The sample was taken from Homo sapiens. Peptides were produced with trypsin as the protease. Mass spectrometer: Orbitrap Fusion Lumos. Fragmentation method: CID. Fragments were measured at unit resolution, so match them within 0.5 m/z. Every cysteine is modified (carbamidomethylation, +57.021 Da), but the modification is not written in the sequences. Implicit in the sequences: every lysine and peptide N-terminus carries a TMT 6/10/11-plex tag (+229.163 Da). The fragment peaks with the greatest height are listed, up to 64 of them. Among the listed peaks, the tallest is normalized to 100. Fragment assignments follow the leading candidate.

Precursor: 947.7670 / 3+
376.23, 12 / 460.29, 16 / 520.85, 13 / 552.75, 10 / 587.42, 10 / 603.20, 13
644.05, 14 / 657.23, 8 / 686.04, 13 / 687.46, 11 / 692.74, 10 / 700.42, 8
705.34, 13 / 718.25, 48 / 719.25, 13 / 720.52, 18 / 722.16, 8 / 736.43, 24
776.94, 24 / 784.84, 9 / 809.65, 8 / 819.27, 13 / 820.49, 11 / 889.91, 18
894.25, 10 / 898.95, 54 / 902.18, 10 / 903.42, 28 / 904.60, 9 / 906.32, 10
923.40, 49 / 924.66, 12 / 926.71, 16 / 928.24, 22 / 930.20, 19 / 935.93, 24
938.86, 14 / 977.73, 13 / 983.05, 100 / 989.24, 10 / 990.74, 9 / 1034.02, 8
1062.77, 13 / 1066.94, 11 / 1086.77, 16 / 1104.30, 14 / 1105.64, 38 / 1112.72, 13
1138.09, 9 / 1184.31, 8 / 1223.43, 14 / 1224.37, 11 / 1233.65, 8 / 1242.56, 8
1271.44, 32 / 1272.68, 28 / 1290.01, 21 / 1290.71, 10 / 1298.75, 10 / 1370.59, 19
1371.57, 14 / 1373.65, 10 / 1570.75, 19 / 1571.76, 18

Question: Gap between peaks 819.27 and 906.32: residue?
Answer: The residue matching the gap of 87.05 is serine (S), residue mass 87.03.

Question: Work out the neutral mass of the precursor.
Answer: With 1.00728 as the proton mass, (m/z − 1.00728) × 3 = 2840.279 Da.

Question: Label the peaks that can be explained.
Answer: y4 460.29, y7 +SSA 705.34, y8 +N 819.27, y9 +S 906.32, y11 2+ +PT 552.75, y12 +S(+79.97) 1271.44, y13 2+ +I 692.74, y14 2+ +S 736.43, y20 2+ 1062.77, b4 718.25, b6 +PS 902.18, b9 +SSF 1223.43, b10 +F 1370.59, b12 +SI 1570.75, b18 2+ 1112.72, b22 2+ 1298.75, y12-H3PO4 2+ 587.42, y13-H3PO4 2+ 644.05, y14-H3PO4 1373.65, b12-H2O 2+ 776.94, y14-H3PO4 2+ or y7-H2O 687.46, b4 M+1 719.25, b9 M+1 1224.37, b10 M+1 1371.57, b12 M+1 1571.76

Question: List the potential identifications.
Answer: DMNQPSSSFFSIS(+79.97)PTSNSSATIAR, good, 95%

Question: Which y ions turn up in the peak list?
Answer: y4, y7, y8, y9, y11, y12, y13, y14 and y20.